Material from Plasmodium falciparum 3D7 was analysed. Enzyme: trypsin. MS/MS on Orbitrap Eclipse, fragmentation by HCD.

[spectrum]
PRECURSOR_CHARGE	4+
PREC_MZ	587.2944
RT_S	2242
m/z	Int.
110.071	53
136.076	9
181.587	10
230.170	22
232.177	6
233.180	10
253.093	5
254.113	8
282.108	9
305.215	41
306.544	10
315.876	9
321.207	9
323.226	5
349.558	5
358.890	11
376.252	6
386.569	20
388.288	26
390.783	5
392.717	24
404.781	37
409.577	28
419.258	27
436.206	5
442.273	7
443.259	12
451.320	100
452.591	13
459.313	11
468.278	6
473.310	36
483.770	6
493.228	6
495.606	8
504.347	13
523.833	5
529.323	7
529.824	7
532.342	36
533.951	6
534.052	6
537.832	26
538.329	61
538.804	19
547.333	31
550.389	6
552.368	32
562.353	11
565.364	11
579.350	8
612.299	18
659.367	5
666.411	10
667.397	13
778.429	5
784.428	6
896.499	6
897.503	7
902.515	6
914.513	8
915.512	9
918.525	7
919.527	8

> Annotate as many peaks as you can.
- 451.32: y1
- 552.37: y2
- 666.41: y3
- 376.25: b1
- 404.78: b2 2+
- 473.31: b3 2+
- 315.88: b3 3+
- 537.83: b4 2+
- 358.89: b4 3+
- 778.43: y4-NH3
- 529.32: b4-NH3 2+
- 579.35: b5-H3PO4 2+
- 110.07: immonium H
- 305.22: whole tag
- 529.82: b4-NH3 2+ 13C

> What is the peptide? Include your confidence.
[TMTpro]-AK[TMTpro]HET[Phospho]S[Phospho]EENTK[TMTpro] (99%)